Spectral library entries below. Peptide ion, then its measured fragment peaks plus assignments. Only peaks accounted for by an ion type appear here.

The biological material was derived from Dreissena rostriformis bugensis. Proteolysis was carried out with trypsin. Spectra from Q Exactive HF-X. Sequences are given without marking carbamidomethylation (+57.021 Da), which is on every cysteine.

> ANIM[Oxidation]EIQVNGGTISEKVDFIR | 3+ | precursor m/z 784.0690
101.07=18[imm. Q]  120.08=45[imm. F]  175.12=67[y1]
186.09=100[b2]  299.17=38[b3]  353.18=18[int. EIQ-H2O]
371.19=17[int. EIQ]  390.17=47[int. IM[Oxidation]E]  435.27=28[y3]
446.20=16[b4]  550.30=23[y4]  649.36=17[y5]
718.38=48[y13++]  759.39=25[y14-NH3++]  767.91=27[y14++]
768.42=35[y14++ isotope]  777.45=25[y6]  822.93=21[y15-H2O++]
823.43=57[y15-NH3++]  831.94=34[y15++]  888.48=38[y16++]
993.53=66[y8]  1106.61=23[y9]  1321.70=28[y12]
1435.74=34[y13]
Reliability: high

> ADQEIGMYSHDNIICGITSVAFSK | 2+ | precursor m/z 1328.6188
101.07=10[imm. Q]  129.10=23[y1-H2O]  147.11=18[y1]
216.13=12[y2-H2O]  234.15=57[y2]  258.11=14[int. QE]
315.13=18[b3]  331.14=20[int. ICG]  381.21=60[y3]
416.18=14[a4]  432.19=13[int. CGIT]  444.17=57[b4]
452.25=100[y4]  539.25=10[b5-H2O]  551.32=23[y5]
614.27=16[b6]  638.35=44[y6]  737.83=11[b13++]
739.39=53[y7]  745.32=12[b7]  902.88=13[b16++]
909.50=31[y9]  1050.49=24[y19++]  1069.53=51[y10]
1107.04=14[y20++]  1182.60=33[y11]  1227.09=13[y22-NH3++]
1235.58=13[y22++]  1247.48=16[b11]  1320.11=11[prec-NH3++]
1361.56=31[b12]  1409.73=16[y13]  1474.63=20[b13]
1524.77=22[y14]  1587.70=22[b14]  2099.96=11[y19]
Reliability: very high

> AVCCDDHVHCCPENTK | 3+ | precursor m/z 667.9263
110.07=15[imm. H]  129.10=19[y1-H2O]  133.04=38[imm. C(cam)]
143.12=100[a2]  147.11=11[y1]  171.11=19[b2]
248.16=13[y2]  362.20=15[y3]  588.30=20[y5]
611.22=12[y14+++]  641.27=14[y10++]  748.32=11[y6]
756.30=8[y12++]  836.31=22[y13++]  907.32=15[y14-H2O++]
908.35=27[y7]  916.32=26[y14++]  1045.41=28[y8]
Reliability: very high